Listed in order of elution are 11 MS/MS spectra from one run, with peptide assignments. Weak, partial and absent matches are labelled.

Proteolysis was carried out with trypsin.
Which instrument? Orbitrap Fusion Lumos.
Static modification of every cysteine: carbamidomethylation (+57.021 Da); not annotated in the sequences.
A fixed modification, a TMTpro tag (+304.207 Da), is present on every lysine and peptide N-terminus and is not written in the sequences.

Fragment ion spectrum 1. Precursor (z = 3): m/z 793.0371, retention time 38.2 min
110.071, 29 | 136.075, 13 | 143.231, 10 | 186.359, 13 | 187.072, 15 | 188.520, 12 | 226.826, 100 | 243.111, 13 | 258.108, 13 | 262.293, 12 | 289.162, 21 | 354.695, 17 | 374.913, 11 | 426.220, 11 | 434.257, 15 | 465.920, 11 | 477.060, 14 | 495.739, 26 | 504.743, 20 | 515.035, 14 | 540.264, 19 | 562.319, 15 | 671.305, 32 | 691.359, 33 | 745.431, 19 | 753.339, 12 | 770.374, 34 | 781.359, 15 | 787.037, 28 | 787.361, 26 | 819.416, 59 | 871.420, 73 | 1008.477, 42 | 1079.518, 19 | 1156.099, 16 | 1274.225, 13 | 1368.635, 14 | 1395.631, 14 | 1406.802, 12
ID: EQEQYGEEAHTVMNHNR isolated at M+1
ID confidence: 0.99
Theoretical neutral mass: 2375.0885 Da
From protein: Putative hydrolase (Bd0407, Q6MQQ3)
Order not fixed by the main ion series: Y5-E8, N16-R17
Assignments:
110.071: imm H
136.075: imm Y
187.072: internal GE
258.108: internal QE
289.162: y2
426.220: y3
434.257: b1
495.739: y8-H2O++
504.743: y8++
540.264: y4
562.319: b2
671.305: y5
691.359: b3
753.339: b10++
770.374: y6
819.416: b4
871.420: y7
1008.477: y8
1079.518: y9
1368.635: b9

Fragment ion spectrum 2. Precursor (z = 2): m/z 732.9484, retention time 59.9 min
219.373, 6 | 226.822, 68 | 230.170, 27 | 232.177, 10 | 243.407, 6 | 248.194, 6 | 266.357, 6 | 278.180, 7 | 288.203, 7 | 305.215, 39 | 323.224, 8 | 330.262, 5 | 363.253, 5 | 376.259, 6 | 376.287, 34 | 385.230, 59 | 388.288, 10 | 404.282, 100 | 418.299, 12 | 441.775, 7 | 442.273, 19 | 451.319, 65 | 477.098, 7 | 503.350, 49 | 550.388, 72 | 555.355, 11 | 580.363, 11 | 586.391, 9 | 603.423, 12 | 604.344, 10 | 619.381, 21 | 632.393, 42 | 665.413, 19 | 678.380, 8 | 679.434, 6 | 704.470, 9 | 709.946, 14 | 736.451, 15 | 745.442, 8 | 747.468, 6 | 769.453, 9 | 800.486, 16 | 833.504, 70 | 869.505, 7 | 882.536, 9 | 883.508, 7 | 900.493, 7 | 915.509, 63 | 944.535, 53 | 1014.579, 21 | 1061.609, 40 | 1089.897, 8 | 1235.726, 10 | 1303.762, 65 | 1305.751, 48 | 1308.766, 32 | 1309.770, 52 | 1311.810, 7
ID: VVT(+27.99)PADVK
ID confidence: 0.90
Theoretical neutral mass: 1463.8845 Da
From protein: Copper-containing nitrite reductase (Bd2608, Q6MK08)
Order not fixed by the main ion series: none
Assignments:
305.215: cleaved tag
376.287: a1
404.282: b1
451.319: y1
503.350: b2
550.388: y2
632.393: b3
665.413: y3
736.451: y4
800.486: b5
833.504: y5
915.509: b6
944.535: y6-H2O
1014.579: b7
1061.609: y7

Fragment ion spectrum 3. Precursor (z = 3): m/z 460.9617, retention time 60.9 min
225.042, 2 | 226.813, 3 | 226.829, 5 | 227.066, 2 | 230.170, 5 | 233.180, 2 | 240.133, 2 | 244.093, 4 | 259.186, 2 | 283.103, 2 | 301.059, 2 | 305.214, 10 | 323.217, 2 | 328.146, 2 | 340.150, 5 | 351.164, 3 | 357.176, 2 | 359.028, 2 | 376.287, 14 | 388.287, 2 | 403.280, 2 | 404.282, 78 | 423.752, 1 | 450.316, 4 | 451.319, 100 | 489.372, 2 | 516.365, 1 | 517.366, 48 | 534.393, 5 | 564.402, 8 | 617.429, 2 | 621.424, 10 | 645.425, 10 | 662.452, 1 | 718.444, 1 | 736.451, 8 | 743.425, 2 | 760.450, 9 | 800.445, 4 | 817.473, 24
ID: VLQN(+0.98)GIK
ID confidence: 0.99
Theoretical neutral mass: 1379.8633 Da
From protein: Cytochrome c domain-containing protein (Bd0284, Q6MR17)
Order not fixed by the main ion series: none
Assignments:
244.093: internal QN(+0.98)
305.214: cleaved tag
357.176: internal LQN(+0.98)
376.287: a1
404.282: b1
451.319: y1
489.372: a2
517.366: b2
564.402: y2
617.429: a3
621.424: y3
645.425: b3
718.444: y4-H2O
736.451: y4
743.425: b4-NH3
760.450: b4
800.445: b5-NH3
817.473: b5

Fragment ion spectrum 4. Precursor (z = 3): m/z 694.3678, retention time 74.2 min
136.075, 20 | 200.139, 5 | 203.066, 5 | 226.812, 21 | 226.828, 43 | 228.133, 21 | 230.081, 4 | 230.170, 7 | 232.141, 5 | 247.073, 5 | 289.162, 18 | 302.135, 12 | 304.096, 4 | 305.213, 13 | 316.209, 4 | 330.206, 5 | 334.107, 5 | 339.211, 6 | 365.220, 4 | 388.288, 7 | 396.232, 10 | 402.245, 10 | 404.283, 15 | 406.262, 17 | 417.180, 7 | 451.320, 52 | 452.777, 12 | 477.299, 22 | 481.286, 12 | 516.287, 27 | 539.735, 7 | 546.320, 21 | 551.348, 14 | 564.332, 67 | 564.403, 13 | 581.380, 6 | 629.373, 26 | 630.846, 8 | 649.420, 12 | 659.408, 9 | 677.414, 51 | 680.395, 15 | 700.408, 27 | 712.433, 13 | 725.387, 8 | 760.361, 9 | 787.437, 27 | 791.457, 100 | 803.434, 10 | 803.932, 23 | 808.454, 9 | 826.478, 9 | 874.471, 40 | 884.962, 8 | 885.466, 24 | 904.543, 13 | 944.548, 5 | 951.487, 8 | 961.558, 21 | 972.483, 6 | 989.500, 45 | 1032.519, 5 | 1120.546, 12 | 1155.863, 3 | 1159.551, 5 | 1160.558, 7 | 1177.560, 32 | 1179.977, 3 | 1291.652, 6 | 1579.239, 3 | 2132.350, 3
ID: TASINLGMN(+0.98)SSALNIGGR
ID confidence: 0.99
Theoretical neutral mass: 2080.0907 Da
From protein: Outer membrane protein beta-barrel domain-containing protein (Bd3340, Q6MI35)
Order not fixed by the main ion series: G17-R18
Assignments:
200.139: internal IN-CO
203.066: internal N(+0.98)S
228.133: internal IN
232.141: y2
247.073: internal MN(+0.98)
289.162: y3
304.096: internal GMN(+0.98)
305.213: cleaved tag
334.107: internal MN(+0.98)S
402.245: y4
406.262: b1
417.180: internal LGMN(+0.98)
477.299: b2
516.287: y5
546.320: b3-H2O
564.332: b3
629.373: y6
649.420: a4
659.408: b4-H2O
677.414: b4
700.408: y7
787.437: y8
791.457: b5
874.471: y9
904.543: b6
961.558: b7
972.483: y10-NH3
989.500: y10
1120.546: y11
1159.551: y12-H2O
1160.558: y12-H2O 13C
1177.560: y12

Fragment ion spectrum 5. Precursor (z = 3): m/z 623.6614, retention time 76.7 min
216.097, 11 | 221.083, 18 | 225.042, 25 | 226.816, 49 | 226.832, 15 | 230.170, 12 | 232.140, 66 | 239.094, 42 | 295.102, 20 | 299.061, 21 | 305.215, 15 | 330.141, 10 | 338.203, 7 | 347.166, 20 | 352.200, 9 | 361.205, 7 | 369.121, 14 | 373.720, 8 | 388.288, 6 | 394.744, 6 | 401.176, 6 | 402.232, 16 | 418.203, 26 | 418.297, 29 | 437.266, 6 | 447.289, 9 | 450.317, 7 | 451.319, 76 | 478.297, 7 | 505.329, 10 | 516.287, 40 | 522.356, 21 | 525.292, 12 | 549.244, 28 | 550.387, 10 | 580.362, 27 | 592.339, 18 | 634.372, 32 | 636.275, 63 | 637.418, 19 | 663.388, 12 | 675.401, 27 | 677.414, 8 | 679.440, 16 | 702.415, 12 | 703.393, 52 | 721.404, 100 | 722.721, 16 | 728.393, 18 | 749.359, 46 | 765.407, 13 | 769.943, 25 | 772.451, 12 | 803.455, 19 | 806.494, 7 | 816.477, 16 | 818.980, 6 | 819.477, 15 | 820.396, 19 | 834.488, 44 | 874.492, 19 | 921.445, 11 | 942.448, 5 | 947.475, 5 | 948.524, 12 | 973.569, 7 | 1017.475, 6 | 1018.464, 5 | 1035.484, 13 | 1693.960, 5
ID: LSESINTALSMAN(+0.98)GR
ID confidence: 0.85
Lower-ranked matches: LSESINTAISMAN(+0.98)GR [0.10]
Theoretical neutral mass: 1867.9634 Da
Order not fixed by the main ion series: G14-R15
Assignments (top candidate):
216.097: internal NT
232.140: y2
305.215: cleaved tag
330.141: y3-NH3
347.166: y3
401.176: y4-NH3
418.203: y4
418.297: b1
505.329: b2
549.244: y5
634.372: b3
636.275: y6
703.393: b4-H2O
721.404: b4
749.359: y7
806.494: a5
816.477: b5-H2O
820.396: y8
834.488: b5
921.445: y9
948.524: b6
1017.475: y10-H2O
1018.464: y10-NH3
1035.484: y10

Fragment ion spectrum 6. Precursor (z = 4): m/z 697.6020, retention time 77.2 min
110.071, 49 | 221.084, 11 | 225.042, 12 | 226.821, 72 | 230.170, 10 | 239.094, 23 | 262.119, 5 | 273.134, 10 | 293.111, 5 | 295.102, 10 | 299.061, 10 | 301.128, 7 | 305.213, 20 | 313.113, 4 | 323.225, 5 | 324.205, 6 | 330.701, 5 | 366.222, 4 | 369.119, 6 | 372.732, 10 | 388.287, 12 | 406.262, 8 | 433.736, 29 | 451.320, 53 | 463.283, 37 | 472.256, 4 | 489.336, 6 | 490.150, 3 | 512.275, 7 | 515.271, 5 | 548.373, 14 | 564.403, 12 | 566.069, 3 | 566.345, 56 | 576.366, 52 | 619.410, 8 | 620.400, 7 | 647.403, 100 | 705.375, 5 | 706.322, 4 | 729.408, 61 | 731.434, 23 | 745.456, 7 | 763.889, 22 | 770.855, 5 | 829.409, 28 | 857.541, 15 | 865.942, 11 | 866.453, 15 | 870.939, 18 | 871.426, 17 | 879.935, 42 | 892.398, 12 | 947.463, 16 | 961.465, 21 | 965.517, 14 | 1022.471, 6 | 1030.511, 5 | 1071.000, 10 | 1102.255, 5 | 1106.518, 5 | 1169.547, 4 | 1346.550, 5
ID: TGIAPLFNEEQMTYHYDK, carrying a sodium ion in place of a proton (+21.982 Da) at an undetermined site
ID confidence: 0.90
From protein: Superoxide dismutase (sodB, Q6MHD3)
Assignments:
110.071: imm H
262.119: internal FN
273.134: internal YH-CO
301.128: internal YH
305.213: cleaved tag
406.262: b1
433.736: y4++
451.320: y1
463.283: b2
472.256: internal PLFN
515.271: y5++
548.373: a3
566.345: y2
576.366: b3
619.410: a4
647.403: b4
729.408: y3
770.855: y9++
857.541: b6
892.398: y11++
1022.471: y13++
1071.000: y14++
1106.518: y15++

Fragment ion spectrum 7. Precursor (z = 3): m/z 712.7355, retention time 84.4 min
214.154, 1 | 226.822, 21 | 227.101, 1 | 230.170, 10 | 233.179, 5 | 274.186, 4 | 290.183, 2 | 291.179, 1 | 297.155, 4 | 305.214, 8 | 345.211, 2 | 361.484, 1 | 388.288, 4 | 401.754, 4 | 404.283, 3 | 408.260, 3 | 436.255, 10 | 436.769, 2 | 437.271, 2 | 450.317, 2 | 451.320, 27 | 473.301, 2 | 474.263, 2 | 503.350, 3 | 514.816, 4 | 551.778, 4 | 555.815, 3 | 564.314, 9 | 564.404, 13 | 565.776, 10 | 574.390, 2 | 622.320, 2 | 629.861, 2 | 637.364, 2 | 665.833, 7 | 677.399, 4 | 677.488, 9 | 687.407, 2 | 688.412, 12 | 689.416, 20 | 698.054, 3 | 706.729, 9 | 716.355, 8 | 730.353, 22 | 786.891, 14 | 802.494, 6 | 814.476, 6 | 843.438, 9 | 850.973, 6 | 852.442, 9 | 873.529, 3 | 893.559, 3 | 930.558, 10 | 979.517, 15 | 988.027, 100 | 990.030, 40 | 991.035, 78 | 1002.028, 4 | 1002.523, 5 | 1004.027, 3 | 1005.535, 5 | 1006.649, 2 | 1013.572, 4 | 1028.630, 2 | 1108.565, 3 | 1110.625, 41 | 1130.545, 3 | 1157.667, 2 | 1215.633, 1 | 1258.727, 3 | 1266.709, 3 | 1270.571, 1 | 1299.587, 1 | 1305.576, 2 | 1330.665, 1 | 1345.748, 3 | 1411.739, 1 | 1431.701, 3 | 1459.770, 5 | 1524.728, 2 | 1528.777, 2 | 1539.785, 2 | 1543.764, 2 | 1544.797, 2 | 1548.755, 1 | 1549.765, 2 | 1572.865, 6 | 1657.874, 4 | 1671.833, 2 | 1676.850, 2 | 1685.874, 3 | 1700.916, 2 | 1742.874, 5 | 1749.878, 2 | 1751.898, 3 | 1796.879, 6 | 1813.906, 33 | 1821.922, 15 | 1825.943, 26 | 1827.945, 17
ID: MQLNSTEISELIK + a sodium ion in place of a proton (+21.982 Da) (site open)
ID confidence: 0.90
Assignments:
305.214: cleaved tag
408.260: a1
436.255: b1
451.320: y1
564.314: b2
564.404: y2
629.861: y8++
677.399: b3
677.488: y3
706.729: prec-H2O+++
850.973: y12++
893.559: y5
979.517: b6
1006.649: y6
1130.545: b7
1157.667: y7
1258.727: y8
1330.665: b9
1345.748: y9
1459.770: y10
1572.865: y11
1657.874: a12
1685.874: b12
1700.916: y12

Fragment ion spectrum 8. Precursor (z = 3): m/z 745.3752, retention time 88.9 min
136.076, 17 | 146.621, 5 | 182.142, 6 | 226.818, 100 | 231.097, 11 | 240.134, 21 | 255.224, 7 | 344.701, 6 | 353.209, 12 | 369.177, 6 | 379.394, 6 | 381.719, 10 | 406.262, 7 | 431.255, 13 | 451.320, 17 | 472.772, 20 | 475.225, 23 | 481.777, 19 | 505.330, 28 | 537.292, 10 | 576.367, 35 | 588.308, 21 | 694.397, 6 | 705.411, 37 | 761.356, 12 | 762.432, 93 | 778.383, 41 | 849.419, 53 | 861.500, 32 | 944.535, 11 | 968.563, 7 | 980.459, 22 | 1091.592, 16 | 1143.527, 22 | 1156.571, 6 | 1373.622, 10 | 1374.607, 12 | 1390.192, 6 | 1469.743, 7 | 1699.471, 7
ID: TVAEGVTEYMAW(+3.99)LNRDA
ID confidence: 0.90
Theoretical neutral mass: 2233.1010 Da
Order not fixed by the main ion series: T7-E8, N14-A17
Assignments:
136.076: imm Y
231.097: internal TE
406.262: b1
475.225: y4
505.330: b2
576.367: b3
588.308: y5
705.411: b4
761.356: y6-NH3
762.432: b5
778.383: y6
849.419: y7
861.500: b6
944.535: b7-H2O
980.459: y8
1091.592: b8
1143.527: y9
1373.622: y11

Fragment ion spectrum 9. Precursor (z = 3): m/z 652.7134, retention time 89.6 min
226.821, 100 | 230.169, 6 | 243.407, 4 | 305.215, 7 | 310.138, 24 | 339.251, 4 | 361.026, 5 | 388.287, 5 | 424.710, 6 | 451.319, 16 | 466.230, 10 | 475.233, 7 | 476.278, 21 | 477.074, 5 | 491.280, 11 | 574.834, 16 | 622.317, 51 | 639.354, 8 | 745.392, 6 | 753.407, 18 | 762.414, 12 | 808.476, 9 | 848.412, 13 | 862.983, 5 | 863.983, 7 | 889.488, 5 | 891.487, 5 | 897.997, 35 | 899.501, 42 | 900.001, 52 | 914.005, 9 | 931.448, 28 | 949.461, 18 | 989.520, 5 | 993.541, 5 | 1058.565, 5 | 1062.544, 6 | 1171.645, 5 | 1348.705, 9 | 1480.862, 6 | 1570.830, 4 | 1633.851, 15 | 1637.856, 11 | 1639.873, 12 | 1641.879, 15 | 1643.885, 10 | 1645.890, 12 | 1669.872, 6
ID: GNPLVLLDEIDK plus a sodium ion in place of a proton (+21.982 Da), site not determined
ID confidence: 0.40
Assignments:
305.215: cleaved tag
451.319: y1
476.278: b2
808.476: y4
1058.565: y6
1171.645: y7
1480.862: y10

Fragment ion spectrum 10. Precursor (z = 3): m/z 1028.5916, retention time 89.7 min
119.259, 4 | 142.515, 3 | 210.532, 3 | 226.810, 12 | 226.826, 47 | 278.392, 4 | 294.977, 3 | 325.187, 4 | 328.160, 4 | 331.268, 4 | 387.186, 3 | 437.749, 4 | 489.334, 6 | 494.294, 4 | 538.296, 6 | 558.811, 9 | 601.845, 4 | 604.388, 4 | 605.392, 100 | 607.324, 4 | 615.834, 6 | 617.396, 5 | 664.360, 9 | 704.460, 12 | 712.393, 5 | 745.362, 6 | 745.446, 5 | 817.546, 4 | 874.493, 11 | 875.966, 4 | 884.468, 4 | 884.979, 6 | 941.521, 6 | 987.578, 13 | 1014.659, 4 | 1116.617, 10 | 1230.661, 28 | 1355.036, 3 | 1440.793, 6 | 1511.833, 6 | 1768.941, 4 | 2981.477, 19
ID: AIQQQ(+0.98)IENPLAQQILSGELVPGK
ID confidence: 0.95
Theoretical neutral mass: 3082.7523 Da
Order not fixed by the main ion series: A1-I2, P9-L10, Q12-E18, P21-K23
Assignments:
325.187: internal NPL
328.160: internal AQQ
387.186: internal LSGE
489.334: b2
538.296: internal PLAQQ
605.392: y3
617.396: b3
704.460: y4
745.446: b4
817.546: y5
874.493: b5
987.578: b6
1116.617: b7
1230.661: b8
1440.793: b10
1511.833: b11

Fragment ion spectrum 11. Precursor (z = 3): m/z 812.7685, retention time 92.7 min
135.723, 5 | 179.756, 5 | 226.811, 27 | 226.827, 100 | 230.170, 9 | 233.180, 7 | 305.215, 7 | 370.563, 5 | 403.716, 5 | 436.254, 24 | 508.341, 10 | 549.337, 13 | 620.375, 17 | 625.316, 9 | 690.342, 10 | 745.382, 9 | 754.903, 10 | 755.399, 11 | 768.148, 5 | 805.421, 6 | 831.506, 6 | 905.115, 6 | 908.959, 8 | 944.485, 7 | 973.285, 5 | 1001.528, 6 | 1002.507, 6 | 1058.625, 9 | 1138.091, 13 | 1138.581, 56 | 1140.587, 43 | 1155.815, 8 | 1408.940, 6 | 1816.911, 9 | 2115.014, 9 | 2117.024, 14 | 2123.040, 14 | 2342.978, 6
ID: MIAPILDEIADEYQGK + a sodium ion in place of a proton (+21.982 Da) (site open)
ID confidence: 0.40
Assignments:
305.215: cleaved tag
436.254: b1
508.341: y2
549.337: b2
620.375: b3
625.316: y8++
908.959: y13++
944.485: y14++
1058.625: b7
1816.911: y13